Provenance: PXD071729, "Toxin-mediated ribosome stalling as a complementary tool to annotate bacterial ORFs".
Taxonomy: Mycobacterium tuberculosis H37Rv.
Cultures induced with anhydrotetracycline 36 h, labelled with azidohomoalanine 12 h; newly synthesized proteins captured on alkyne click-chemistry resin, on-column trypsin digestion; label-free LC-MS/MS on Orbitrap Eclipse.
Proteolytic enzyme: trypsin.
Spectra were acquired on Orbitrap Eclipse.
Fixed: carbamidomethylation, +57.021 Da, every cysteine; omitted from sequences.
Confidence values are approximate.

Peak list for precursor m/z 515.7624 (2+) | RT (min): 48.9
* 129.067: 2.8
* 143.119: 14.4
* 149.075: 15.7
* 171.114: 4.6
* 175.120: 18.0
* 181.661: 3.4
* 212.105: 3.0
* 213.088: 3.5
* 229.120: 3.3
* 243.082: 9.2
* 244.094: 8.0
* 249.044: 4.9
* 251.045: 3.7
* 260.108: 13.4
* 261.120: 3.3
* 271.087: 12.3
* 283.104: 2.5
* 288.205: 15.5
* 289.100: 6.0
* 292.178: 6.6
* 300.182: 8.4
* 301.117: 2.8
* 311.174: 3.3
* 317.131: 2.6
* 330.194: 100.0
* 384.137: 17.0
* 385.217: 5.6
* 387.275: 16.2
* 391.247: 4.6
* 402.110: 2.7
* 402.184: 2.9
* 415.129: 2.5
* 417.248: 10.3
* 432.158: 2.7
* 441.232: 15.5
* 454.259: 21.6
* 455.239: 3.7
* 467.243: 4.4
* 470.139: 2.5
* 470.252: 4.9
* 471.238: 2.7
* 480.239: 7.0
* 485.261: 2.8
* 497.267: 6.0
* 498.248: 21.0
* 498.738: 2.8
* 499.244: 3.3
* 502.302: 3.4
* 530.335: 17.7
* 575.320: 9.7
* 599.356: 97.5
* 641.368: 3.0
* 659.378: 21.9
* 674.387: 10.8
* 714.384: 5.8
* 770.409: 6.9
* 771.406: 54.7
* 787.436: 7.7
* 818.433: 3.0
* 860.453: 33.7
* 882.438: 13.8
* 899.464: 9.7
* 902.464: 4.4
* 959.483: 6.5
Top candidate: AGDQELELR (0.99)
Modifications: none
Calculated monoisotopic mass: 1029.5091 Da
Bond coverage: 8 of 8
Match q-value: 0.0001
Protein match: Putative antitoxin VapB45 (vapB45, O53464)
Observed mass: 1029.510 Da
Residues whose order the peaks leave open: none
Identified fragments: {"y1 +R": 175.12, "y2 +L": 288.21, "y3 +E": 417.25, "y4 +L": 530.34, "y5 +E": 659.38, "y5 2+": 330.19, "y6 +Q": 787.44, "y7 +D": 902.46, "y8 +G": 959.48, "b2 +AG": 129.07, "b3 +D": 244.09, "y5-H2O": 641.37, "y6-NH3": 770.41, "y6-H2O 2+": 385.22, "y8-H2O 2+": 471.24, "int GDQ": 301.12, "int ELEL": 485.26}
Looks chimeric with: MQGDPDVLR, 2+, precursor 515.75. Ions: b2 260.11, b3 317.13, y3 387.28, b4 432.16, y4 502.30, y5 599.36, y6 714.38, y7 771.41, y8 899.46